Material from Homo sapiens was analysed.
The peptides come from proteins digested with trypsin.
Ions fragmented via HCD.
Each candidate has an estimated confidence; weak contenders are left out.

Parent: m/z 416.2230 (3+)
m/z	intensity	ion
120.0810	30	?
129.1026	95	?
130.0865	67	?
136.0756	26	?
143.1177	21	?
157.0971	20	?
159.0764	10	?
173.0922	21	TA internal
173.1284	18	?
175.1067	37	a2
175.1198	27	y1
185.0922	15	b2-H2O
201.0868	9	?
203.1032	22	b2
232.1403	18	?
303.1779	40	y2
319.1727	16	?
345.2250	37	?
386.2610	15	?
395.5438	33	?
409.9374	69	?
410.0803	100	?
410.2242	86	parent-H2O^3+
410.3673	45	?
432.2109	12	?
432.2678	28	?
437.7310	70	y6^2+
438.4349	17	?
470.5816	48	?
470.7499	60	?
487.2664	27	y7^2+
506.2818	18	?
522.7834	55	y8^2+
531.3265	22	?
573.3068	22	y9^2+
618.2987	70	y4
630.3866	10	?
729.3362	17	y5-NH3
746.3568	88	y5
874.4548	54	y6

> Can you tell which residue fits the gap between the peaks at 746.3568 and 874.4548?
The match is lysine (K): gap 128.0980, residue mass 128.0950.

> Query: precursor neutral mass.
The value is 1245.647 Da, the product of (m/z − 1.00728) and 3.

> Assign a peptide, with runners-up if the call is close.
TTAVKQWEQR (confidence 0.99)

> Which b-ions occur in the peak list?
b2.

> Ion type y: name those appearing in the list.
y1, y2, y4, y5, y6, y7, y8 and y9.